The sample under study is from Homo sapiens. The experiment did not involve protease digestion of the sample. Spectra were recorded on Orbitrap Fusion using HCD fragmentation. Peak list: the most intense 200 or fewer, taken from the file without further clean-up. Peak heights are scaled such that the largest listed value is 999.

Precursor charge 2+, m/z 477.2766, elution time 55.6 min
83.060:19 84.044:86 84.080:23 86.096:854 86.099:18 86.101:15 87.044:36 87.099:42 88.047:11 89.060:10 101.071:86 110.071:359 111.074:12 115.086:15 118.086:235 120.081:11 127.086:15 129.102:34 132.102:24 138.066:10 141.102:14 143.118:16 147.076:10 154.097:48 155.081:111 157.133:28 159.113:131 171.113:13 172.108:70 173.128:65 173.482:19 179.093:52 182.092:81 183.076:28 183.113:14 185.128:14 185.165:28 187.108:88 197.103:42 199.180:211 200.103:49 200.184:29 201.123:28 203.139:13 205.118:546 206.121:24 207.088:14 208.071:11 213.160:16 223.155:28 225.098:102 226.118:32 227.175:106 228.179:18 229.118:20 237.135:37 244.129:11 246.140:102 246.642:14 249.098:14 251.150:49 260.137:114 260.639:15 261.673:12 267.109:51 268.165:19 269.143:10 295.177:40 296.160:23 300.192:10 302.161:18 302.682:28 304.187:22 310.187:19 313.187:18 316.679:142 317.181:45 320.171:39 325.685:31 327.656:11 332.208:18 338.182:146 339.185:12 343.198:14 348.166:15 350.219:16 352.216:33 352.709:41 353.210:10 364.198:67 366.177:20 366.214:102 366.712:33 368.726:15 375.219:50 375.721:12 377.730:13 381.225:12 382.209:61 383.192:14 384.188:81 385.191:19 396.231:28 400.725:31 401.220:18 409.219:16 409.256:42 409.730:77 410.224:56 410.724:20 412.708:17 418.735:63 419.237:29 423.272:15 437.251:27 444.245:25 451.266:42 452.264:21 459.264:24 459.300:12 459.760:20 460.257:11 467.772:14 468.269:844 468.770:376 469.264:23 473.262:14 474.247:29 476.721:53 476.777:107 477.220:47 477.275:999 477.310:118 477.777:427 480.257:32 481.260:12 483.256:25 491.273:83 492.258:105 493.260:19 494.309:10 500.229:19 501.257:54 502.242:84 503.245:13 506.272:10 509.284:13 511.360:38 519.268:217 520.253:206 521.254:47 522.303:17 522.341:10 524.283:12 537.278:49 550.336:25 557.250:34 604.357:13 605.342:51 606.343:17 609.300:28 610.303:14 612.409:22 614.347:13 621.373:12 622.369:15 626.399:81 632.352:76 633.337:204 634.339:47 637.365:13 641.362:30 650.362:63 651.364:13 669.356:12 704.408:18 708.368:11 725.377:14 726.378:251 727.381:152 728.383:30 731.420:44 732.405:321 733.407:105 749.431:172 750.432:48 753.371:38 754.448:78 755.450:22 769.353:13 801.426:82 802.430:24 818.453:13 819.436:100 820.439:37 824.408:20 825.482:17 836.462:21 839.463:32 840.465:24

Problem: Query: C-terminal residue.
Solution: The residue is valine (V).

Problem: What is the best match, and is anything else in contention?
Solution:
1. QALSHLVSV (secure)

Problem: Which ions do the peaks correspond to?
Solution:
118.086 y1
205.118 y2
304.187 y3
641.362 y6
754.448 y7
377.730 y7++
825.482 y8
200.103 b2
313.187 b3
537.278 b5
269.143 b5++
650.362 b6
325.685 b6++
749.431 b7
375.219 b7++
836.462 b8
418.735 b8++
187.108 y2-H2O
182.092 b2-H2O
183.076 b2-NH3
295.177 b3-H2O
296.160 b3-NH3
382.209 b4-H2O
383.192 b4-NH3
519.268 b5-H2O
520.253 b5-NH3
260.137 b5-H2O++
632.352 b6-H2O
633.337 b6-NH3
316.679 b6-H2O++
731.420 b7-H2O
732.405 b7-NH3
366.214 b7-H2O++
818.453 b8-H2O
819.436 b8-NH3
409.730 b8-H2O++
410.224 b8-NH3++
101.071 a1
172.108 a2
509.284 a5
622.369 a6
468.269 parent-H2O++
477.275 parent++
157.133 int(AL-CO)
173.128 int(LS-CO)
183.113 int(LS-H2O)
185.128 int(AL)
185.165 int(LV-CO)
197.103 int(SH-CO)
201.123 int(LS)
207.088 int(SH-H2O)
213.160 int(LV)
223.155 int(HL-CO)
225.098 int(SH)
251.150 int(HL)
300.192 int(LVS)
320.171 int(LSH-H2O)
338.182 int(LSH)
350.219 int(HLV)
409.219 int(ALSH)
437.251 int(SHLV)
451.266 int(LSHL)
84.044 imm(Q-NH3)
86.096 imm(L/I)
110.071 imm(H)
111.074 imm(H) iso1
206.121 y2 iso1
260.639 b5-H2O++ iso1
317.181 b6-H2O++ iso1
339.185 int(LSH) iso1
366.712 b7-H2O++ iso1
375.721 b7++ iso1
410.724 b8-NH3++ iso1
419.237 b8++ iso1
468.770 parent-H2O++ iso1
477.777 parent++ iso1
521.254 b5-NH3 iso1
634.339 b6-NH3 iso1
651.364 b6 iso1
733.407 b7-NH3 iso1
750.432 b7 iso1
755.450 y7 iso1
820.439 b8-NH3 iso1
Further peaks fit a co-eluting peptide: LLGSVVHEV, 2+, precursor 476.78. Ions: b2 227.175, y3 384.188, y4 483.256, y6 669.356, y7 726.378, y8 839.463